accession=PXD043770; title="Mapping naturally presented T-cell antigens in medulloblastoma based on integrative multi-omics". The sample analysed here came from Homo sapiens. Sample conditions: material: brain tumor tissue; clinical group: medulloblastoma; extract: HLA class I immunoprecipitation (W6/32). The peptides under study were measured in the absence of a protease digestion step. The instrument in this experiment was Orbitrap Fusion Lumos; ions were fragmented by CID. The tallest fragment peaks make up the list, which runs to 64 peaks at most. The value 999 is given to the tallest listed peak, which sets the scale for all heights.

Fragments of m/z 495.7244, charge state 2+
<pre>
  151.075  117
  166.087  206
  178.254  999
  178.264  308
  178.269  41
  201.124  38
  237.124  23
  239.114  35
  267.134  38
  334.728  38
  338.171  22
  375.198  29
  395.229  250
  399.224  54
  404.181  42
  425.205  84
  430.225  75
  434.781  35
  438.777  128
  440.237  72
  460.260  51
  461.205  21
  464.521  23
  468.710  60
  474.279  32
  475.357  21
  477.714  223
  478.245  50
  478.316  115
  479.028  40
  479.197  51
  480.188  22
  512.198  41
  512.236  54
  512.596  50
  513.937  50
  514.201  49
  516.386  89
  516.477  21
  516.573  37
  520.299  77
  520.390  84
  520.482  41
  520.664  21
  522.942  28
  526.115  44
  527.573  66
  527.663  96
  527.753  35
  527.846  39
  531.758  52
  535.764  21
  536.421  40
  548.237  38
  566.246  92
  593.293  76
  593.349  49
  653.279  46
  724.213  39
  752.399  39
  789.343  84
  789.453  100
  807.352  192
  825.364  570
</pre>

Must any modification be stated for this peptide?
The answer is no.

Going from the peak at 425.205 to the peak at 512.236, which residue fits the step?
The separation is 87.031, consistent with serine (S) at residue mass 87.032.

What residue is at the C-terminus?
F (phenylalanine).

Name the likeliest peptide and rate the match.
* ETFTSSTAF, probability 99%

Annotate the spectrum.
825.36,b8
166.09,y1
807.35,b8-H2O
566.25,b5
425.21,y4
512.24,y5
653.28,b6
548.24,b5-H2O
237.12,y2
338.17,y3
461.21,b4-H2O